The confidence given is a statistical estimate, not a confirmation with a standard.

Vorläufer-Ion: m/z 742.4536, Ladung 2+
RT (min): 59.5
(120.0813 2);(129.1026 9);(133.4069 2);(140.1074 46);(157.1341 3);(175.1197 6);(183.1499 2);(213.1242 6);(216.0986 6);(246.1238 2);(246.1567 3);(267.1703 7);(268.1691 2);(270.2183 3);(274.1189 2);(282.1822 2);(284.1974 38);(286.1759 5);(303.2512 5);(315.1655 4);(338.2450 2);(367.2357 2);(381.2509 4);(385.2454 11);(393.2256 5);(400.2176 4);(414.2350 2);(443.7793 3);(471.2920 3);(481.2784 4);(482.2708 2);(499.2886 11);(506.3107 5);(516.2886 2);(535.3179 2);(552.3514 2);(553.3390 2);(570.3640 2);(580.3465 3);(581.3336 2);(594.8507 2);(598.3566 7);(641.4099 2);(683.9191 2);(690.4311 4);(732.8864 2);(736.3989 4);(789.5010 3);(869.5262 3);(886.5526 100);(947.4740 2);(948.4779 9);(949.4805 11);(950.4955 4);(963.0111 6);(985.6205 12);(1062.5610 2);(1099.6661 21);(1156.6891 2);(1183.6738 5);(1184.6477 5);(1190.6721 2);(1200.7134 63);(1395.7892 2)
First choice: VK[Propionyl]TNVPVK[Propionyl]LFAR, probability 90%
PTMs: propionylation on K2 and propionylation on K8
Elemental formula: C70H118N18O17
Monoisotopic mass: 1482.8922 Da
Precursor error: +0.3 ppm
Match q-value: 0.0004
Protein match: RNA-binding protein Raly (RALY, Q9UKM9)
Protein positions: 158-169
Precursor neutral mass: 1482.893 Da
Identified fragments:
* 120.08 = imm(F)
* 175.12 = y1
* 216.10 = int. TN
* 246.16 = y2
* 267.17 = b2-NH3
* 284.20 = b2
* 286.18 = int. K[Propionyl]T
* 315.17 = int. TNV
* 367.24 = b3-H2O
* 381.25 = int. PVK[Propionyl]
* 385.25 = b3
* 393.23 = y3
* 400.22 = int. K[Propionyl]TN
* 443.78 = y7 2+
* 471.29 = a4
* 481.28 = b4-H2O
* 499.29 = b4
* 506.31 = y4
* 570.36 = a5
* 580.35 = b5-H2O
* 581.33 = b5-NH3
* 598.36 = b5
* 683.92 = y11-H2O 2+
* 690.43 = y5
* 789.50 = y6
* 869.53 = y7-NH3
* 886.55 = y7
* 985.62 = y8
* 1099.67 = y9
* 1200.71 = y10

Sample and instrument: Sample species: Homo sapiens. Experimental condition: strain: U2OS; material: cells (histone gel bands from total extract). The digestion used trypsin. Precursors were fragmented using HCD; instrument: Q Exactive HF.